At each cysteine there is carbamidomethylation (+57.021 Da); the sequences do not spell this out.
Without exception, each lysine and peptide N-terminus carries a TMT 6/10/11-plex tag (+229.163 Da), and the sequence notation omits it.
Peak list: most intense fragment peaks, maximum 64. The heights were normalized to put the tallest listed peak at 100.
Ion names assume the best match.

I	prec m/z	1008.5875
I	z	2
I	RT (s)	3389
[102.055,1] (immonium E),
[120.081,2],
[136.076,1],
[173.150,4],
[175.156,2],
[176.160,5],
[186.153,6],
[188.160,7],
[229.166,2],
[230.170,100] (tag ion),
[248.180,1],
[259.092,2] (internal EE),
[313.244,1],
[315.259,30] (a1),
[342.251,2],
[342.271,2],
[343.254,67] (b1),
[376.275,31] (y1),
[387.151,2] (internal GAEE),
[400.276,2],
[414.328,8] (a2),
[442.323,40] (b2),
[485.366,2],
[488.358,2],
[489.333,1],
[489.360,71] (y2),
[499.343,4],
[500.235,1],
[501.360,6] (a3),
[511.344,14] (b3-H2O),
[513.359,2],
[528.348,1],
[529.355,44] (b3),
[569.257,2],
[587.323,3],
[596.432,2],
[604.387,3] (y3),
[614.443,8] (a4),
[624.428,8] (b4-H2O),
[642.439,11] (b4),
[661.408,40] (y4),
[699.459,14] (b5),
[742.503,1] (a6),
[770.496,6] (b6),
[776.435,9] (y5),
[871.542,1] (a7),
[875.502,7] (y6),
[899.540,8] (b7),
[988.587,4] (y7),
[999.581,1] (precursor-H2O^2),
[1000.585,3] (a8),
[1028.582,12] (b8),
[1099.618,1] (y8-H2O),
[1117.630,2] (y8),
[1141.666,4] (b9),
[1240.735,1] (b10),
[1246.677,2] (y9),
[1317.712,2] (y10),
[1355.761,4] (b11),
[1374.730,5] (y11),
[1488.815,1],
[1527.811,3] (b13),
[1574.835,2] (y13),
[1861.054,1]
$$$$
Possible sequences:
1. LVSIGAEEIVDGN(deam)LK: almost certain, 99%
Mods: deamidation on N13 | Molecular formula: C84[13C]8H156N18[15N]2O29 | Calculated mass: 2015.1556 Da | Share of listed intensity explained: 90% | Bond coverage: 14 of 14 | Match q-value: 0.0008 | Species: Mus musculus | Observed mass: 2015.160 Da | Residues whose order the peaks leave open: none

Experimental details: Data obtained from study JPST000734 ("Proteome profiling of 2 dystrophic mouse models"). Taxon: Mus musculus. The sample: strain: C57BL/6 background; material: tibialis anterior muscle; health: mixed: healthy and Duchenne muscular dystrophy models; time: 80 weeks of age; multiplexed genotypes: wild type, mdx, mdx52 (3 mice each); fraction: IEF fraction 17. Digestion: trypsin. Mass spectrometer: Q Exactive. Fragmentation method: HCD.